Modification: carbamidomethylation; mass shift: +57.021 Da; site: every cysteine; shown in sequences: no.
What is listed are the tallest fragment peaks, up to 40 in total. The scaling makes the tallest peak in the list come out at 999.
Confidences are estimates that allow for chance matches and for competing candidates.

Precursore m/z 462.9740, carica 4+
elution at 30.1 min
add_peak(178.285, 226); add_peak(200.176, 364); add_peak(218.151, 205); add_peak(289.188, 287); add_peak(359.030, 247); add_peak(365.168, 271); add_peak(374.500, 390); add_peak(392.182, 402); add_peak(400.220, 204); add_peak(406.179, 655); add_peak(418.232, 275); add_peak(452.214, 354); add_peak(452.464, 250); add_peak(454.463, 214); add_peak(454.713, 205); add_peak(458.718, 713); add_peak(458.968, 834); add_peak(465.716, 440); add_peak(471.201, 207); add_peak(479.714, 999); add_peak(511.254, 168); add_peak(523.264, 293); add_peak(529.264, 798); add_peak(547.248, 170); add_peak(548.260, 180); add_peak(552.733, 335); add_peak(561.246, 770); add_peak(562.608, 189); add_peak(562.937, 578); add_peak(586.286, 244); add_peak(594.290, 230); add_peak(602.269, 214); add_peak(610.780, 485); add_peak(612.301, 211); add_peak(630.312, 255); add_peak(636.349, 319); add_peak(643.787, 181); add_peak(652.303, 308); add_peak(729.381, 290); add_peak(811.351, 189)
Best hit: YGAHGTSHFYVT[Dehydrated]QEAAK - fairly high
Mods: dehydration on T12
Calculated monoisotopic mass: 1847.8591 Da
Error: +4.2 ppm
Explained intensity: 54%
Bonds covered: 9 of 16
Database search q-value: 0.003
Protein match: Acetate kinase (ackA, P0A6A5)
Residues: 179-195
Organism: Escherichia coli
Peak assignments: [(479.714, "b9(2+)"), (458.968, "prec-NH3(4+)+i"), (529.264, "y5-NH3"), (561.246, "b10(2+)"), (458.718, "prec-NH3(4+)"), (406.179, "b8(2+)"), (610.780, "b11(2+)"), (374.500, "b10(3+)"), (652.303, "b12(2+)"), (289.188, "y3"), (418.232, "y4"), (612.301, "y6-NH3"), (218.151, "y2"), (400.220, "y4-H2O"), (562.608, "y16(3+)"), (811.351, "b8"), (511.254, "y9-NH3(2+)")]

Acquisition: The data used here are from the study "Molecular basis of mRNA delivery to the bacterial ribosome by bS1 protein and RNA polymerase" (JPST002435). The specimen is from Escherichia coli. Experimental condition: fraction: peptide SEC fraction 11. Cleaved with trypsin. Instrument and fragmentation method: Orbitrap Fusion Lumos, HCD.